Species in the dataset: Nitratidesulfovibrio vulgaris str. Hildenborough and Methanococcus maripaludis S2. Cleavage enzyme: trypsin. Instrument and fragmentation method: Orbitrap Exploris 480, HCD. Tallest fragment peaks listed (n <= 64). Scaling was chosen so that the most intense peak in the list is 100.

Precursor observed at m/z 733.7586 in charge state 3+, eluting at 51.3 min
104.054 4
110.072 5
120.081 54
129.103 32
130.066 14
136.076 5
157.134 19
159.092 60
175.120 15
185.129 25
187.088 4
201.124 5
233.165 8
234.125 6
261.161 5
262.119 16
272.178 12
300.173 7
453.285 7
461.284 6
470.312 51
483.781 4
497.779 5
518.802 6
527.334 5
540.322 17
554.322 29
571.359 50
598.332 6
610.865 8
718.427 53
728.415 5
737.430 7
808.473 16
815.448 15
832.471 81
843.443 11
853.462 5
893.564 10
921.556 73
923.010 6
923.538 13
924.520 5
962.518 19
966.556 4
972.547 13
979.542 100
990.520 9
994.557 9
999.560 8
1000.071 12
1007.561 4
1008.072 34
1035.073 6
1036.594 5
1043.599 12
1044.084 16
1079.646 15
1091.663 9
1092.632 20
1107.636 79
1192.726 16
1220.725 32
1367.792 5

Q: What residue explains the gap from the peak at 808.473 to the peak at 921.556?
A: It works out to 113.083, which fits leucine or isoleucine (L/I) (residue mass 113.084).

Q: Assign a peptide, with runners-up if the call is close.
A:
#1 LAAGERPLLWIFNFTPVVR [high, 99%]

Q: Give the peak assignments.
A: y1+ 175.120 | y4+ 470.312 | y5+ 571.359 | y6+ 718.427 | y7+ 832.471 | y8+ 979.542 | y9+ 1092.632 | y16++ 972.547 | y17++ 1008.072 | y18++ 1043.599 | b2+ 185.129 | b6+ 598.332 | b8+ 808.473 | b9+ 921.556 | b9++ 461.284 | b10+ 1107.636 | b10++ 554.322 | b11+ 1220.725 | b11++ 610.865 | b12+ 1367.792 | y4-NH3+ 453.285 | y7-NH3+ 815.448 | y8-NH3+ 962.518 | y17-NH3++ 999.560 | y18-NH3++ 1035.073 | a2+ 157.134 | a9+ 893.564 | a10+ 1079.646 | a11+ 1192.726 | internal IF-CO 233.165 | internal FN-CO 234.125 | internal IF 261.161 | internal FN 262.119 | internal LW-CO 272.178 | internal LW 300.173 | imm(F) 120.081 | imm(W) 159.092

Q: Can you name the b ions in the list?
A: b2, b6, b8, b9, b10, b11 and b12.

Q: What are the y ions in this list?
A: y1, y4, y5, y6, y7, y8, y9, y16, y17 and y18.

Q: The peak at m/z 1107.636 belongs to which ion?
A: mz=1107.636; ion=b10+; description=the first 10 residues (LAAGERPLLW), charge 1+